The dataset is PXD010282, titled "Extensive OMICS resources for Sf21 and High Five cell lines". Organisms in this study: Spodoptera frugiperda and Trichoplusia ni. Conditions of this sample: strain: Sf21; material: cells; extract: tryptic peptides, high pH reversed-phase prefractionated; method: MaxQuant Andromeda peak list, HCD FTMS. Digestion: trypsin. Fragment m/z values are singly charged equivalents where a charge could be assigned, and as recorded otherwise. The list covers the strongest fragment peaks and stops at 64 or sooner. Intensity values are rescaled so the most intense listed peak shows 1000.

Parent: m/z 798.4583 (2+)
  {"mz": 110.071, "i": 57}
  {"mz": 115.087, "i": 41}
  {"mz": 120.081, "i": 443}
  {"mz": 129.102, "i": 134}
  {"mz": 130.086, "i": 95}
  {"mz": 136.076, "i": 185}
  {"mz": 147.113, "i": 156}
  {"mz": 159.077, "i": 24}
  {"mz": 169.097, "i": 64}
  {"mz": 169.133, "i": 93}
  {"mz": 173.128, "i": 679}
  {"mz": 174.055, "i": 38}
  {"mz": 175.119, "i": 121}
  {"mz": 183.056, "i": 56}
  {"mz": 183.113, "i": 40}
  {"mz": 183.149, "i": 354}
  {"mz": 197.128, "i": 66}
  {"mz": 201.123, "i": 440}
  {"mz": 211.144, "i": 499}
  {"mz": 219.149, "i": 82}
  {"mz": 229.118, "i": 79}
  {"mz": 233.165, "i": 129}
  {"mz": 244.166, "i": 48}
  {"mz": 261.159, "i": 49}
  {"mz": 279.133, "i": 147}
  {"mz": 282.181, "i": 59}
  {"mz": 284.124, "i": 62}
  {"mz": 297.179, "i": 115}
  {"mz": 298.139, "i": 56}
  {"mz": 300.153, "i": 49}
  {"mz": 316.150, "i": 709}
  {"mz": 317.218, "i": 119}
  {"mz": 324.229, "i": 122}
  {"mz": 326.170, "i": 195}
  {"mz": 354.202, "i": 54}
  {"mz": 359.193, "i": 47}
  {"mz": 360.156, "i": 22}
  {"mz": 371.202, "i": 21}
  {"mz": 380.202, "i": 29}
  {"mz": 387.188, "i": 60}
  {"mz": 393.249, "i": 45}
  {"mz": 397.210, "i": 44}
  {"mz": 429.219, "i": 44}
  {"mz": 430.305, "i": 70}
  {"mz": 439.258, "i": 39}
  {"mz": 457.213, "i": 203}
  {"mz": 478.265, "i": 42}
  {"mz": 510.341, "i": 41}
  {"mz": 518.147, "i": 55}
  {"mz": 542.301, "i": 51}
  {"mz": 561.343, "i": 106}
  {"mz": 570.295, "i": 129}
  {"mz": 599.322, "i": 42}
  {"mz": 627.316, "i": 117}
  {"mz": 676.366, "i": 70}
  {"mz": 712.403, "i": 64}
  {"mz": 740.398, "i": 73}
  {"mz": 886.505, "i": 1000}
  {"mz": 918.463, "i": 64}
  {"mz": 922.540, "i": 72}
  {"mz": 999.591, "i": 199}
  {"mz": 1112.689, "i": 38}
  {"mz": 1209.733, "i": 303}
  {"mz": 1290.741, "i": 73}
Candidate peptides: {"SLDAPLLPLDMIGIK": "99%"}
Modified residues: none; Molecular formula: C73H126N16O21S; Calculated monoisotopic mass: 1594.9004 Da; Explained intensity: 72%; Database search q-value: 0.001; Measured neutral mass: 1594.902 Da; Cleavage: one end was not made by the enzyme
Assigned peaks: 129.102 y1-18; 130.086 y1-17; 147.113 y1; 169.097 int. AP; 173.128 a2; 183.113 b2-18; 183.149 int. PL-28; 201.123 b2; 211.144 int. PL; 229.118 int. LD; 282.181 int. APL; 284.124 int. DAP; 298.139 b3-18; 300.153 int. LDA; 316.150 b3; 317.218 y3; 324.229 int. PLL; 326.170 int. PLD; 359.193 a4; 360.156 int. LDM; 387.188 b4; 397.210 int. LDAP; 430.305 y4; 439.258 int. LPLD; 457.213 int. PLDM; 561.343 y5; 570.295 int. PLDMI; 627.316 int. PLDMIG; 676.366 y6; 886.505 y8; 999.591 y9; 1209.733 y11